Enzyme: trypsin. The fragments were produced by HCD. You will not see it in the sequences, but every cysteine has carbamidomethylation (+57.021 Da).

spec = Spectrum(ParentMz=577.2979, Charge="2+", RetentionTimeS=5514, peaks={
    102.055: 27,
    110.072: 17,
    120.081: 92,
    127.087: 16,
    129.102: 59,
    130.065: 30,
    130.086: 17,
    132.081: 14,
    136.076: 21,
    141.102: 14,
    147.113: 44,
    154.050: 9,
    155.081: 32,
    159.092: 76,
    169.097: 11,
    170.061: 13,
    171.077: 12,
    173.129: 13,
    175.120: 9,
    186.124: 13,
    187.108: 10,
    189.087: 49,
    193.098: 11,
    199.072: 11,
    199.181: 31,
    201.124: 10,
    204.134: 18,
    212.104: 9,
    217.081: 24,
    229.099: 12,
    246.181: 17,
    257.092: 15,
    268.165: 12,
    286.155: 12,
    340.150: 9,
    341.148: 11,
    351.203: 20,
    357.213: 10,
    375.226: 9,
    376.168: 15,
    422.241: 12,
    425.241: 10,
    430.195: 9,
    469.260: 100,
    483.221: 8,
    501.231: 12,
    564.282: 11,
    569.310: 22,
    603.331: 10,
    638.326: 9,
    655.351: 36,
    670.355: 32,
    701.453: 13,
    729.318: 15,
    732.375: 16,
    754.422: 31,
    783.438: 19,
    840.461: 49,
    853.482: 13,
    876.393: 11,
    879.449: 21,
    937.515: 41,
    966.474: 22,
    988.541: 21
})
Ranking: {"SEPGLTFAFGK": "99%"}
Modified residues: none | Elemental formula: C54H80N12O16 | Calculated monoisotopic mass: 1152.5815 Da | Matched intensity: 52% | Backbone bonds with an ion: 9 of 10 | Cleavage: one end was not made by the enzyme | Residues the ladder does not order: S1-E2
Fragment matches:
102.055 Imm-E
120.081 Imm-F
127.087 internal-PG-28
129.102 y1-18
130.086 y1-17
147.113 y1
155.081 internal-PG
186.124 y2-18
187.108 y2-17
189.087 a2
199.072 b2-18
204.134 y2
217.081 b2
268.165 internal-PGL
351.203 y3
422.241 y4
469.260 y9(2+)
569.310 y5
670.355 y6
783.438 y7
840.461 y8
937.515 y9